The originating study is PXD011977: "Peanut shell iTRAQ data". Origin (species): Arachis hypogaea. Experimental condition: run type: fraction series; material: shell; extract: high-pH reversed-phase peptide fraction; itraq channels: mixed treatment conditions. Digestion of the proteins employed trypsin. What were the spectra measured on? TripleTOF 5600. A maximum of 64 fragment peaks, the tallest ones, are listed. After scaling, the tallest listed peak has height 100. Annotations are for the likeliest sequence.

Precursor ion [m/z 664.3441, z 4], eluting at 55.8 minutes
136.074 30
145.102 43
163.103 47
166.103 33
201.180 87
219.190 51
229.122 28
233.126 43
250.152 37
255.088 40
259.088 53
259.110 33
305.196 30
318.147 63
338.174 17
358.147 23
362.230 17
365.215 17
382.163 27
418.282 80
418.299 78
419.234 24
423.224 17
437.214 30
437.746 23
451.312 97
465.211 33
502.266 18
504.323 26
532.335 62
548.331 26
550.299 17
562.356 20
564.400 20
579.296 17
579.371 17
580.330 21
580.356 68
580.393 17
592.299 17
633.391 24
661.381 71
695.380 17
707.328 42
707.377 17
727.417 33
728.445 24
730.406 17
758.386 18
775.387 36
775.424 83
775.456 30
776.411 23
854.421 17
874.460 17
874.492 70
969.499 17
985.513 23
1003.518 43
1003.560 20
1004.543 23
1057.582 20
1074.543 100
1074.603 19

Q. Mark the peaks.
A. 1074.543: b(7); 451.312: y(1); 775.424: b(4); 418.299: b(1); 661.381: b(3); 874.492: b(5); 580.356: y(2); 532.335: b(2); 1003.518: b(6); 465.211: int PYGF; 727.417: y(3); 136.074: imm(Y); 633.391: a(3); 437.746: y(4)++; 985.513: b(6)-H2O; 562.356: y(2)-H2O; 1003.560: y(5); 758.386: b(4)-NH3; 502.266: y(5)++; 550.299: y(6)-NH3++

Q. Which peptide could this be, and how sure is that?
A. [+304.2054]-INENVEAPYGFLEFFEK[+304.2054] 99%

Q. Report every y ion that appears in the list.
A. y1, y2, y3, y4 and y5.

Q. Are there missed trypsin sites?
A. Zero missed sites.

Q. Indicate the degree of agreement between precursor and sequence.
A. The m/z calculates to 664.3545, so the error is -15.7 ppm.

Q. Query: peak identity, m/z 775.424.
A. m/z 775.424 is b(4): the first 4 residues (INEN), charge 1+.